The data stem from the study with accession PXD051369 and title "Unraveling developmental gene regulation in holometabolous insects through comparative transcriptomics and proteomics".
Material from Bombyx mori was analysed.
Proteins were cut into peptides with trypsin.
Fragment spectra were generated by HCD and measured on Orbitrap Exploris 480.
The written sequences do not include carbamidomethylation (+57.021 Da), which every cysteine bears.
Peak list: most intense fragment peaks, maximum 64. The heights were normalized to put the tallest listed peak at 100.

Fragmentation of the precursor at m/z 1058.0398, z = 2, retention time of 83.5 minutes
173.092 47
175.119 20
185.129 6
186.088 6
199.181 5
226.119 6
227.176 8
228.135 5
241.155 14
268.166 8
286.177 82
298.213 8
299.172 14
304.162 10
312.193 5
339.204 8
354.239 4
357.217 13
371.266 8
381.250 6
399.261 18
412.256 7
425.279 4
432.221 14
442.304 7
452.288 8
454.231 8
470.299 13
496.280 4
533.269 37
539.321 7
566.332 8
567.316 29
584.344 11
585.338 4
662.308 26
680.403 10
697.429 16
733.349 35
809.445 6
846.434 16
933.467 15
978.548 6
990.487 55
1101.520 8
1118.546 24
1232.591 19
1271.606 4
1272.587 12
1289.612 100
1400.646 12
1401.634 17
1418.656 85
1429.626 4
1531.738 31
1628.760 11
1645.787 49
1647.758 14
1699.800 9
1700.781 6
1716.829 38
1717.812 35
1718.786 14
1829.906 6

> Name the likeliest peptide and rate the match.
#1 TALLANLEGNQGSLAETQER: firm

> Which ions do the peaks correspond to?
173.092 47 b2+
175.119 20 y1+
185.129 6 AL internal
186.088 6 AN internal
199.181 5 LL-CO internal
226.119 6 n/a
227.176 8 LL internal
228.135 5 NL internal
241.155 14 n/a
268.166 8 b3-H2O+
286.177 82 b3+
298.213 8 ALL internal
299.172 14 LAN internal
304.162 10 y2+
312.193 5 n/a
339.204 8 n/a
354.239 4 n/a
357.217 13 n/a
371.266 8 a4+
381.250 6 b4-H2O+
399.261 18 b4+
412.256 7 LLAN internal
425.279 4 n/a
432.221 14 y3+
442.304 7 a5+
452.288 8 b5-H2O+
454.231 8 n/a
470.299 13 b5+
496.280 4 n/a
533.269 37 y4+
539.321 7 n/a
566.332 8 b6-H2O+
567.316 29 b6-NH3+
584.344 11 b6+
585.338 4 n/a
662.308 26 y5+
680.403 10 b7-NH3+
697.429 16 b7+
733.349 35 y6+
809.445 6 b8-NH3+
846.434 16 y7+
933.467 15 y8+
978.548 6 n/a
990.487 55 y9+
1101.520 8 y10-NH3+
1118.546 24 y10+
1232.591 19 y11+
1271.606 4 y12-H2O+
1272.587 12 y12-NH3+
1289.612 100 y12+
1400.646 12 y13-H2O+
1401.634 17 y13-NH3+
1418.656 85 y13+
1429.626 4 n/a
1531.738 31 y14+
1628.760 11 y15-NH3+
1645.787 49 y15+
1647.758 14 n/a
1699.800 9 y16-NH3+
1700.781 6 n/a
1716.829 38 y16+
1717.812 35 n/a
1718.786 14 n/a
1829.906 6 y17+

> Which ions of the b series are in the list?
b2, b3, b4, b5, b6 and b7.

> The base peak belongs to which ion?
m/z 1289.612 = y12+; the last 12 residues (GNQGSLAETQER), charge 1+.